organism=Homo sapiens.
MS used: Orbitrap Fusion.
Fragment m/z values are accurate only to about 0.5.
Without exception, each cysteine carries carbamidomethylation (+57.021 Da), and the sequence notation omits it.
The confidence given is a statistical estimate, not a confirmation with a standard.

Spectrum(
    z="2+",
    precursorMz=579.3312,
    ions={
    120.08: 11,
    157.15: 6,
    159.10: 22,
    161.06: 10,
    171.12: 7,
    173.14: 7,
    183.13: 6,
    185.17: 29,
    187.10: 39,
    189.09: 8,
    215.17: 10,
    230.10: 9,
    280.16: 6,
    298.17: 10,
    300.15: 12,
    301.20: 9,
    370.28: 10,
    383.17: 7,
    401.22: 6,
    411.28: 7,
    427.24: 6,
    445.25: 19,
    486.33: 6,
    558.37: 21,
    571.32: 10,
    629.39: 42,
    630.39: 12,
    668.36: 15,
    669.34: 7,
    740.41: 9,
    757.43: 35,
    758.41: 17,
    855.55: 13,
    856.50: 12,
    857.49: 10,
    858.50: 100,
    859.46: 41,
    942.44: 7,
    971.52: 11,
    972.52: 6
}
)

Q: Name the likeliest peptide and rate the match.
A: DAITQALFLR[Label:13C(6)15N(4)]
Estimated confidence: 99%

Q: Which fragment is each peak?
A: immonium F 120.08, a2 159.10, y1 185.17, b2 187.10, y2-H2O 280.16, y2 298.17, b3 300.15, b4-H2O 383.17, b4 401.22, y3-H2O 427.24, y3 445.25, y8(2+) 486.33, y4 558.37, prec-NH3(2+) 571.32, y5 629.39, y5 13C 630.39, y6-NH3 740.41, y6 757.43, y6 13C 758.41, y7 858.50, y7 13C 859.46, y8 971.52, y8 13C 972.52

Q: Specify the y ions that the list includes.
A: y1, y2, y3, y4, y5, y6, y7 and y8.